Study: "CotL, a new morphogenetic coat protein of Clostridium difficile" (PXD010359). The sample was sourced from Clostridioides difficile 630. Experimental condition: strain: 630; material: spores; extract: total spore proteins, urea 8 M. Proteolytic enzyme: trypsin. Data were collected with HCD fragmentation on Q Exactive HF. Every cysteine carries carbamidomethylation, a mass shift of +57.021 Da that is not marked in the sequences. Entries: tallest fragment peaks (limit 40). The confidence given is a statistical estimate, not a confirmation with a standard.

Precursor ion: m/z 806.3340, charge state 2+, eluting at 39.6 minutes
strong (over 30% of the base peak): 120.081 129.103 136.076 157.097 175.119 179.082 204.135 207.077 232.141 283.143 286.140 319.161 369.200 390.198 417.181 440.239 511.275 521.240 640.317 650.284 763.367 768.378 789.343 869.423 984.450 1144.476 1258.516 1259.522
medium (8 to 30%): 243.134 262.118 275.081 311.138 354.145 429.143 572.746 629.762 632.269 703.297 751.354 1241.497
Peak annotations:
- 175.119: y1
- 232.141: y2
- 369.200: y3
- 440.239: y4
- 511.275: y5
- 640.317: y6
- 768.378: y7
- 869.423: y8
- 984.450: y9
- 1144.476: y10
- 572.746: y10++
- 1258.516: y11
- 629.762: y11++
- 703.297: y12++
- 207.077: b1
- 354.145: b2
- 751.354: y7-NH3
- 1241.497: y11-NH3
- 179.082: a1
- 262.118: internal FN
- 275.081: internal NC
- 120.081: imm(F)
- 136.076: imm(Y)
- 1259.522: y11 M+1
Call: (+43.01)-YFNCDTQEAAHGR
Confidence in the match: probable, 90%
Chemical formula: C66H94N22O24S | Calculated mass: 1610.6532 Da | Bond coverage: 12 of 12 | Organism: Clostridioides difficile | Measured neutral mass: 1610.653 Da | Order taken from the database: none